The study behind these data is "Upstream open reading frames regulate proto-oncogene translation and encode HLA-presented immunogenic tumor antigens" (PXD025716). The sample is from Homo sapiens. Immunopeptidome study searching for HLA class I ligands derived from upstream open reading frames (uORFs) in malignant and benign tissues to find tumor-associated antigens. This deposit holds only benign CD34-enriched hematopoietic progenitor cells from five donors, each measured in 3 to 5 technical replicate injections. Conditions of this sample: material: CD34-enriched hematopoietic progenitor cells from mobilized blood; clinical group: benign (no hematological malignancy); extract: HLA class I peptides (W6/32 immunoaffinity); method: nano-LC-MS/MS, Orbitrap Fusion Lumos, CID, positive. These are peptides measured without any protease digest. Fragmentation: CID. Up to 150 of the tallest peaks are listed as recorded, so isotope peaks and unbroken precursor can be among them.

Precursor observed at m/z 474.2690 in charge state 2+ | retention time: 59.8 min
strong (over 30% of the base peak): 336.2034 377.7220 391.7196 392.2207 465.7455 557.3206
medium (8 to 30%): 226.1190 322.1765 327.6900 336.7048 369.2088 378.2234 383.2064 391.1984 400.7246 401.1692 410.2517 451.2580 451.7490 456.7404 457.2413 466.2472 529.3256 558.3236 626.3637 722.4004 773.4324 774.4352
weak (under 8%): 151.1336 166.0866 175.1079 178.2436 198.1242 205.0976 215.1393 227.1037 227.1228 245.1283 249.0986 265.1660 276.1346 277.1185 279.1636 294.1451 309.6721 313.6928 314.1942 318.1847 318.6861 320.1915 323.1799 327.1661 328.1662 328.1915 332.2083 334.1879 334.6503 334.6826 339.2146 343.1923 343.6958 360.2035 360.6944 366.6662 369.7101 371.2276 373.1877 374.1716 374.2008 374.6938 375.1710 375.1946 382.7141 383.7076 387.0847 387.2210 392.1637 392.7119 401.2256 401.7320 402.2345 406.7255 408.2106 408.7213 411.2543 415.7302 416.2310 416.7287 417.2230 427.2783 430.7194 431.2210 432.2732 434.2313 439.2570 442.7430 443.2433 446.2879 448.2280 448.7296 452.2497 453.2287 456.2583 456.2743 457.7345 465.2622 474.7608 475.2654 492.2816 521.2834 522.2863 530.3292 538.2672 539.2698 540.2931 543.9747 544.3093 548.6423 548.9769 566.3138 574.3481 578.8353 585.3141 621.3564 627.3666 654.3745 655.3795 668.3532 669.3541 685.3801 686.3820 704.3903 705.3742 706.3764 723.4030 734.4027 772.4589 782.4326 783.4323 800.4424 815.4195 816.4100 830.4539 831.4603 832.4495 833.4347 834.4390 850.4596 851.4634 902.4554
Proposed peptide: GRIEGLFGV
Certainty: high, 90%
Share of listed intensity explained: 12% | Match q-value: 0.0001 | Source protein: NEDD4-binding protein 1 (N4BP1, O75113) | Protein positions: 25-33
Explained peaks:
- 175.1079: y2
- 322.1765: y3
- 492.2816: y5
- 734.4027: y7
- 456.2583: b4
- 626.3637: b6
- 773.4324: b7
- 387.2210: b7²⁺
- 830.4539: b8
- 415.7302: b8²⁺
- 406.7255: b8-H2O²⁺
- 465.2622: precursor-H2O²⁺
- 323.1799: y3 13C
- 416.2310: b8²⁺ 13C
- 416.7287: b8²⁺ 13C2
- 627.3666: b6 13C
- 774.4352: b7 13C
- 831.4603: b8 13C